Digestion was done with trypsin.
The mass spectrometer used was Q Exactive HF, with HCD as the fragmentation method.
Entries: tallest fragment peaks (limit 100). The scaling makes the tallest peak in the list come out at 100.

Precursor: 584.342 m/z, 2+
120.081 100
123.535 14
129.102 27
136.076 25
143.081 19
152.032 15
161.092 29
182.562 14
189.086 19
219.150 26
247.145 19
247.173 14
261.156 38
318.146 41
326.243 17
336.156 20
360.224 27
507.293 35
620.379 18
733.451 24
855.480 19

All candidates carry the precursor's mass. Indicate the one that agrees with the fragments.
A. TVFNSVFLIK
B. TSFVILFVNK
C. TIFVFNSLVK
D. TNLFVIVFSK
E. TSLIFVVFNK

Which one? B, TSFVILFVNK.

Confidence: very strong
Ion assignments: Imm-F = 120.081, y1-H2O = 129.102, a2 = 161.092, b2 = 189.086, FV-CO internal = 219.150, FV internal = 247.145, y2 = 261.156, b3-H2O = 318.146, VIL internal = 326.243, b3 = 336.156, y3 = 360.224, y4 = 507.293, y5 = 620.379